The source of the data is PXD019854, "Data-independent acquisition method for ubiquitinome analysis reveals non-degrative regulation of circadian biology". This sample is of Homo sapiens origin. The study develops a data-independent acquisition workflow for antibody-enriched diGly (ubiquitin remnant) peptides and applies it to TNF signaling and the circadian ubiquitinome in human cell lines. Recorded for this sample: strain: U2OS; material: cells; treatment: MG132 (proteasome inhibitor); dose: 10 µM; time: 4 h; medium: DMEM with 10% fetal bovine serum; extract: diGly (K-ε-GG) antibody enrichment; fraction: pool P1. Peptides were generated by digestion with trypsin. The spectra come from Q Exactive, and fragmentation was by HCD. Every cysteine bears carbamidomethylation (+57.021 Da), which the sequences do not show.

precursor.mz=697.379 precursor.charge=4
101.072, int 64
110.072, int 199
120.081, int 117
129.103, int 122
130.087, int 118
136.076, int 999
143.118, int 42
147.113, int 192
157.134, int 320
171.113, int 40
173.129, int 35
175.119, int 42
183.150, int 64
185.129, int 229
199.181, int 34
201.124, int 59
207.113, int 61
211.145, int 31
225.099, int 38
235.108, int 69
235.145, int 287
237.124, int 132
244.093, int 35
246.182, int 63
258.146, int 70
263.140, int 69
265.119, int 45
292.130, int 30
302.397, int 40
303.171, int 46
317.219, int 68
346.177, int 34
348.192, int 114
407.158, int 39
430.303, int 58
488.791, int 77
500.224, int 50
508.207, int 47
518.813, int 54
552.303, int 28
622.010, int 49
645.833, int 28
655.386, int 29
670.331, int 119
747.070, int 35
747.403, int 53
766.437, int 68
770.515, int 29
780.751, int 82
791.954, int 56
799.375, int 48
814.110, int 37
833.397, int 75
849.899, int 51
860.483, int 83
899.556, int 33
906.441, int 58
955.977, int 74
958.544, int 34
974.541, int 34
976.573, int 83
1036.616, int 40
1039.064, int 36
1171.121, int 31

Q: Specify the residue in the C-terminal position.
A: Lysine, written K.

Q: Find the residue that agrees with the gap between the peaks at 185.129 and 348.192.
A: They sit 163.063 apart, and that matches tyrosine (Y) (residue mass 163.063).

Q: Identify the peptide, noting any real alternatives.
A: LAYVTYQDIHSIQAFHEQIVIAVK (99%)

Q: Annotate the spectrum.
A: 136.076: Y immonium | 157.134: a2 | 235.145: internal-YV-CO | 185.129: b2 | 110.072: H immonium | 147.113: y1 | 237.124: internal-TY-CO | 129.103: y1-H2O | 130.087: y1-NH3 | 120.081: F immonium | 348.192: b3 | 860.483: y15²⁺ | 780.751: y20³⁺ | 263.140: internal-YV | 235.108: internal-AY | 317.219: y3 | 101.072: Q immonium | 246.182: y2 | 207.113: internal-AY-CO | 201.124: internal-VT | 430.303: y4 | 791.954: y14²⁺ | 518.813: y9²⁺ | 747.403: y19³⁺ M+1 | 508.207: internal-TYQD | 265.119: internal-TY | 143.118: internal-AV-CO | 171.113: internal-AV | 1036.616: y9 | 407.158: internal-YQD | 225.099: internal-HS | 747.070: y19³⁺ | 173.129: internal-VT-CO | 244.093: internal-QD | 974.541: y17²⁺ | 899.556: y8 | 292.130: internal-YQ | 770.515: y7